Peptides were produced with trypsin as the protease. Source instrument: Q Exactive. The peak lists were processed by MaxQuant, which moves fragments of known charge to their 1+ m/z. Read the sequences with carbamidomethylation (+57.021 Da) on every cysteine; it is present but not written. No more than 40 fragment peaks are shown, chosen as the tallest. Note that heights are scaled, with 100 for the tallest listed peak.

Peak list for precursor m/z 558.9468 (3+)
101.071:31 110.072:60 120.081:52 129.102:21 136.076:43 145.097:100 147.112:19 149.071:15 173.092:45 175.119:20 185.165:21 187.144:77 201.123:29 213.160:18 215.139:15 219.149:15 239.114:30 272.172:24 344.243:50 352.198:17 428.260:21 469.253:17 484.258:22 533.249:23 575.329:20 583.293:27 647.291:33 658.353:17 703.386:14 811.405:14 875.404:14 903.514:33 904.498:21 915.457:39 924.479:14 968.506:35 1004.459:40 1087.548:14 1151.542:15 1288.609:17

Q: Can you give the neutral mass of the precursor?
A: The calculation (m/z − 1.00728) × 3 returns 1673.819 Da.

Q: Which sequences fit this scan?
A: TALTHYLDINNM(ox)PR - very high

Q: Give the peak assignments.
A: 110.072 (imm(H)) | 136.076 (imm(Y)) | 145.097 (a2+) | 173.092 (b2+) | 175.119 (y1+) | 272.172 (y2+) | 352.198 (LTH internal) | 469.253 (y4-CH4SO+) | 533.249 (y4+) | 583.293 (y5-CH4SO+) | 647.291 (y5+) | 811.405 (y7-CH4SO+) | 875.404 (y7+) | 915.457 (b8+) | 1087.548 (y9-CH4SO+) | 1151.542 (y9+) | 1288.609 (y10+)

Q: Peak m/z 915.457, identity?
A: m/z 915.457: b8+, the first 8 residues (TALTHYLD), charge 1+.

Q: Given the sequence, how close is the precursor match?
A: The calculated m/z equals 558.9471; accordingly, the error equals -0.6 ppm.

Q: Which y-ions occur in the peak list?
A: y1, y2, y4, y5, y7, y9 and y10.

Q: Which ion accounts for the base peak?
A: It is a2+ at m/z 145.097: the first 2 residues (TA), charge 1+, minus CO.